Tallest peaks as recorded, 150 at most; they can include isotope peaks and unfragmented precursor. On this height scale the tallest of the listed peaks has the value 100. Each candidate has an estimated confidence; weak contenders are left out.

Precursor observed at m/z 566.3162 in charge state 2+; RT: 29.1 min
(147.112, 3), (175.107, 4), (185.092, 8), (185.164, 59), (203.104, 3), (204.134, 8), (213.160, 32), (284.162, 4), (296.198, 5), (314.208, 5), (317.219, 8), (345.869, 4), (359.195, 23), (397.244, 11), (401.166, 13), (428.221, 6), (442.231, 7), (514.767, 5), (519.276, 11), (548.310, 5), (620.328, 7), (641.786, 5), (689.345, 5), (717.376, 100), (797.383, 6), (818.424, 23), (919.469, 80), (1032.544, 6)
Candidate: VLTTPTSDLGK (confidence 99%)
PTMs: none | Chemical formula: C49H86N12O18 | Monoisotopic mass: 1130.6183 Da | Error: -0.4 ppm | Backbone bonds with an ion: 9 of 10 | Observed mass: 1130.618 Da | Order not shown by the fragments: S7-D8
Marked peaks: y1 = 147.112; TT-28 internal = 175.107; TT-18 internal = 185.092; a2 = 185.164; TT internal = 203.104; y2 = 204.134; b2 = 213.160; b3-18 = 296.198; b3 = 314.208; y3 = 317.219; y7(2+) = 359.195; b4-18 = 397.244; PTSD internal = 401.166; y5 = 519.276; y6 = 620.328; y7 = 717.376; y8 = 818.424; y9 = 919.469; y10 = 1032.544

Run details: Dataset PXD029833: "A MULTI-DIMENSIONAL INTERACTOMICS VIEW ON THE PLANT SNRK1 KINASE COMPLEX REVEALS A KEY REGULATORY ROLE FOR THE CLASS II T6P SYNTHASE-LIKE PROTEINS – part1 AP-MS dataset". Source organism: Arabidopsis thaliana. The digestion used trypsin.